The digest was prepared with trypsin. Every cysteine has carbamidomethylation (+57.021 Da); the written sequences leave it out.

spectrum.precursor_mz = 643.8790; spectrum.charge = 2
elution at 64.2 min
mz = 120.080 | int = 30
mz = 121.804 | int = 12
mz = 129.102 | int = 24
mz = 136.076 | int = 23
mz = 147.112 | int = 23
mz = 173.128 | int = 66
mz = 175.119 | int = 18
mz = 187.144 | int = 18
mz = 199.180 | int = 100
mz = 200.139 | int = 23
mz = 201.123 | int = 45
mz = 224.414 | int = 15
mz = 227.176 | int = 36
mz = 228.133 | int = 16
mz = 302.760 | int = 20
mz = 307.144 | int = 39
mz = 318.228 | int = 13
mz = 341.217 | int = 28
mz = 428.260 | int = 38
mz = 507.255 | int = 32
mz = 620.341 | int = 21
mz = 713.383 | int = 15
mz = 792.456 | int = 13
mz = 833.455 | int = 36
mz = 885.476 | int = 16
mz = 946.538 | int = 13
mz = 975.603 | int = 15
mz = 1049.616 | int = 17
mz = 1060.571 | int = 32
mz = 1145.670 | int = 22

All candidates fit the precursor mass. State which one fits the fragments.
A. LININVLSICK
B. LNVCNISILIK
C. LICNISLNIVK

Option A: LININVLSICK.

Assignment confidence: 0.99
Peak annotations: 199.18 -> a2, 173.13 -> int. LS-28, 201.12 -> int. LS, 307.14 -> y2, 833.46 -> y7, 227.18 -> b2, 507.26 -> y4, 1060.57 -> y9, 341.22 -> b3, 129.10 -> y1-18, 147.11 -> y1, 200.14 -> int. IN-28, 620.34 -> y5, 228.13 -> int. IN, 946.54 -> y8